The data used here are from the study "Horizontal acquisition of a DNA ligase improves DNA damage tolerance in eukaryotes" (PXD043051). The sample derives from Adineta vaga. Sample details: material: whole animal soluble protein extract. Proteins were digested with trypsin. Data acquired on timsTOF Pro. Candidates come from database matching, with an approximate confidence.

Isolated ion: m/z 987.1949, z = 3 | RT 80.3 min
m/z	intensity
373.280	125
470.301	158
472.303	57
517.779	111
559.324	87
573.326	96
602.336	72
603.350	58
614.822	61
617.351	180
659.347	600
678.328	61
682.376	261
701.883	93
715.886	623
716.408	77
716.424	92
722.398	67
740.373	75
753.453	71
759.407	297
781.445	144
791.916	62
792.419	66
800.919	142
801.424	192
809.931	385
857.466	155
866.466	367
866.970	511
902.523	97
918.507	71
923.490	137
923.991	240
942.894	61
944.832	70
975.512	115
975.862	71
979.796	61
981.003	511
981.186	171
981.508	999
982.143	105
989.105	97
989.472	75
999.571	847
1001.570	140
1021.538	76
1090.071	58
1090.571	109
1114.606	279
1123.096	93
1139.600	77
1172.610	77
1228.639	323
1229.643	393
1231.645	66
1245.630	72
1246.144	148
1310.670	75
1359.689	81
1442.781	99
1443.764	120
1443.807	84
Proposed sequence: KIVEPDVHNLGDISTLNDPSVVDELIK
Confidence in the match: 99%
Mods: none | Formula: C130H215N33O45 | Precursor error: +2.7 ppm | Intensity explained: 80% | Bond coverage: 18 of 26 | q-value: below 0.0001 | From protein: Acetyl-coenzyme A synthetase (EDS130_LOCUS10032, A0A815EET8) | Protein positions: 644-670 | Measured neutral mass: 2958.563 Da
Peaks accounted for:
mz,ion
373.280,y3
470.301,b4
573.326,b10^2
614.822,y11^2
617.351,y5
659.347,b12^2
682.376,b6
715.886,b13^2
716.424,y6
753.453,a7
759.407,b14^2
781.445,b7
800.919,b15-18^2
801.424,b15-17^2
809.931,b15^2
857.466,b16-18^2
866.466,b16^2
866.970,b16^2 M+1
902.523,y8
918.507,b8
923.490,b17^2
923.991,b17^2 M+1
981.003,b18^2
981.186,prec-18^3
981.508,prec-17^3
999.571,y9
1021.538,y19^2
1090.071,y20^2
1090.571,y20^2 M+1
1114.606,y10
1139.600,y21^2
1228.639,y11
1229.643,b23^2
1245.630,y23^2
1359.689,y25^2
1442.781,y13